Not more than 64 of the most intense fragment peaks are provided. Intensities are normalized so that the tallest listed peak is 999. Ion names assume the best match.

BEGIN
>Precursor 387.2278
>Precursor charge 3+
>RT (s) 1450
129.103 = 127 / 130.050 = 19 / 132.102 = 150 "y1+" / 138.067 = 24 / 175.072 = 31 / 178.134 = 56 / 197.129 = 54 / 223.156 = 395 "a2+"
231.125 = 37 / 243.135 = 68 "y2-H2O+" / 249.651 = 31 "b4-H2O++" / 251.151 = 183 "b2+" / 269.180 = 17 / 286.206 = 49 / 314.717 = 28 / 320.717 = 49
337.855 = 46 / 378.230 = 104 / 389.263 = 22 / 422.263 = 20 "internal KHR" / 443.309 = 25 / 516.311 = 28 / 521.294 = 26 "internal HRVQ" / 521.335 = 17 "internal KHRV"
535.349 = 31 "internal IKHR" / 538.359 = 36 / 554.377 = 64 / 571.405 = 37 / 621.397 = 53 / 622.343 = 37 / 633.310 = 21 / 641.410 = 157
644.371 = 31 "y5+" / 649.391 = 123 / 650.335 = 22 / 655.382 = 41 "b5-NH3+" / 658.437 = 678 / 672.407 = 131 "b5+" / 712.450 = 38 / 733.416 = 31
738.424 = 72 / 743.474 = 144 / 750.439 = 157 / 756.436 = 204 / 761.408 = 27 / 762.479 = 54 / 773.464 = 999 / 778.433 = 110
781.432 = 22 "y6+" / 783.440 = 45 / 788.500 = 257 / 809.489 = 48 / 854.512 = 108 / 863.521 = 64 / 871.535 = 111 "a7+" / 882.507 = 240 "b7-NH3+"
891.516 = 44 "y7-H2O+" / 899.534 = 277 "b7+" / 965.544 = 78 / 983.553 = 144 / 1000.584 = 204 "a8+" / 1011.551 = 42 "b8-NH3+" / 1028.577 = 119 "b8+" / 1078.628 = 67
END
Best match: HIKHRVQEL
Confidence: 99%
Other candidates: none
Mods: none | Chemical formula: C51H86N18O13 | Precursor mass error: -0.5 ppm | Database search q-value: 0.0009 | From protein: Talin-1 (TLN1, Q9Y490) | Organism: Homo sapiens | Measured neutral mass: 1158.662 Da | Residues the ladder does not order: H1-I2, V6-Q7

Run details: Sample origin: Homo sapiens. Sample details: material: lung tumor tissue; clinical group: non-small cell lung carcinoma; extract: MHC class I immunoprecipitation (W6/32), eluted peptides. Undigested sample; no protease applied. MS instrument: orbitrap.